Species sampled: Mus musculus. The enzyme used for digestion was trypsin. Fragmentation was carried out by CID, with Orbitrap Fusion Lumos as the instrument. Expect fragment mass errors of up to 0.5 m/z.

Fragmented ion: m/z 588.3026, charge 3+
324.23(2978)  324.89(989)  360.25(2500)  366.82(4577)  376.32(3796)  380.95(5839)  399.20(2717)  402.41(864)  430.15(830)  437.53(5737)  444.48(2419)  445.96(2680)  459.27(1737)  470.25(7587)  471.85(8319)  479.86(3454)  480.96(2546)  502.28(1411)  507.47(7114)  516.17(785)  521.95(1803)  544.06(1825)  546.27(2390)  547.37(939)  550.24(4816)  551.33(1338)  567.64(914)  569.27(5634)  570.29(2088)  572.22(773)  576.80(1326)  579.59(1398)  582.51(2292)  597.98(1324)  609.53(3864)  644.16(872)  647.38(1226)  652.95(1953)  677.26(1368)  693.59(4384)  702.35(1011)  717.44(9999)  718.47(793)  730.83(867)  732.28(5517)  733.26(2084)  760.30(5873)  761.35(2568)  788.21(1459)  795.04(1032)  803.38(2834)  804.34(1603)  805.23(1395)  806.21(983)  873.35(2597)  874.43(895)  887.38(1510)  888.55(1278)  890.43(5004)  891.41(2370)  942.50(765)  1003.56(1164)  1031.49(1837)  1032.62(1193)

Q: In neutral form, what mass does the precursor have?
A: 1761.886 Da = 3 × (m/z − 1.00728).

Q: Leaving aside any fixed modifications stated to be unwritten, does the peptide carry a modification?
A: Yes, the peptide carries a TMT 6/10/11-plex tag on the N-terminus, carbamidomethylation on C1 and carbamidomethylation on C2.

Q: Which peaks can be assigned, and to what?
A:
- 399.20: y3 +SHR
- 470.25: y4 +A
- 569.27: y5 +V
- 732.28: y6 +Y
- 366.82: y6^2+
- 803.38: y7 +A
- 402.41: y7^2+
- 890.43: y8 +S
- 445.96: y8^2+
- 1003.56: y9 +L
- 502.28: y9^2+
- 550.24: b2 +(tmt)-C(cam)C(cam)
- 760.30: b4 +PL
- 1031.49: b7 +LSA
- 516.17: b7^2+
- 597.98: b8^2+ +Y
- 795.04: b12^2+
- 942.50: b6-H2O
- 471.85: b6-H2O^2+
- 507.47: b7-H2O^2+
- 717.44: b11-H2O^2+
- 647.38: b9^2+ or b3
- 873.35: b5 or y8-NH3
- 582.51: precursor-H2O^3+
- 551.33: b2 isotope
- 570.29: y5 isotope
- 733.26: y6 isotope
- 761.35: b4 isotope
- 804.34: y7 isotope
- 891.41: y8 isotope
- 1032.62: b7 isotope

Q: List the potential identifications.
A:
  (tmt)-C(cam)C(cam)PLLSAYVASHR | 99%

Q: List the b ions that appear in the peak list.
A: b2, b4, b7, b8 and b12.

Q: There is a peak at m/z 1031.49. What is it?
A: The signal at m/z 1031.49 is annotated b7: the first 7 residues (CCPLLSA), charge 1+.